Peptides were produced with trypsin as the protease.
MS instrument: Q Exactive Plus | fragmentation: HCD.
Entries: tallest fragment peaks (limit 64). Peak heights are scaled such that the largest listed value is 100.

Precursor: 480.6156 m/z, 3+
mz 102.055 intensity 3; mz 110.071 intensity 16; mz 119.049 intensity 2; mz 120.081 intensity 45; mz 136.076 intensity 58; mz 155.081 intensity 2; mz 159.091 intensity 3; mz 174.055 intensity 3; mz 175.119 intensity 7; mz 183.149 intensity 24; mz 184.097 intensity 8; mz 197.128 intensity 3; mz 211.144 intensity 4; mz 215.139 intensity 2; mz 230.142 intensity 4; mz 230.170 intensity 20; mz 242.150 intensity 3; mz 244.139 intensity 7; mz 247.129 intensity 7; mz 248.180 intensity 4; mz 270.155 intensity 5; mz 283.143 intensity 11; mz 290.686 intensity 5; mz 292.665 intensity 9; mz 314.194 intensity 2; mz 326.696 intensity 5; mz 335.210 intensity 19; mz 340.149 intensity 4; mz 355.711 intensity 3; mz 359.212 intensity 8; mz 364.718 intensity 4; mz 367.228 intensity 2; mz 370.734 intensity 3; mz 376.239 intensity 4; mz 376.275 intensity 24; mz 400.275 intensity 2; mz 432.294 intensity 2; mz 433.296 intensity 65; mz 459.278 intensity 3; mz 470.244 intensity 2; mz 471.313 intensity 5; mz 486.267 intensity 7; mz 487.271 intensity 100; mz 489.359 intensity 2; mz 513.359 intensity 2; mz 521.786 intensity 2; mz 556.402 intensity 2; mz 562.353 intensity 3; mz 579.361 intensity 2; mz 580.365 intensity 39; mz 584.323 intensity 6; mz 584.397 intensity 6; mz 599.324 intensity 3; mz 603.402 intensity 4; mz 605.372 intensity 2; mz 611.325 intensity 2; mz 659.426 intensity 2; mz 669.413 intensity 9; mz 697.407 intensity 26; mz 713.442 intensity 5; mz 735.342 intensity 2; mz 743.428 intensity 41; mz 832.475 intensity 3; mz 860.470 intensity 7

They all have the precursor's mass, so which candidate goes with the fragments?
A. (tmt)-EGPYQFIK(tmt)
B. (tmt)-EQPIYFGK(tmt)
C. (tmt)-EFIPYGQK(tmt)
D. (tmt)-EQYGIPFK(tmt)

Choose B, (tmt)-EQPIYFGK(tmt).

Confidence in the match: almost certain
Annotated peaks: 102.055 imm. E, 120.081 imm. F, 136.076 imm. Y, 183.149 PI-28 internal, 211.144 PI internal, 230.170 intact tag, 290.686 y(3)(2+), 359.212 b(1), 376.275 y(1), 433.296 y(2), 459.278 a(2), 470.244 b(2)-17, 487.271 b(2), 562.353 y(3)-18, 580.365 y(3), 584.323 b(3), 669.413 a(4), 697.407 b(4), 743.428 y(4), 832.475 a(5), 860.470 b(5)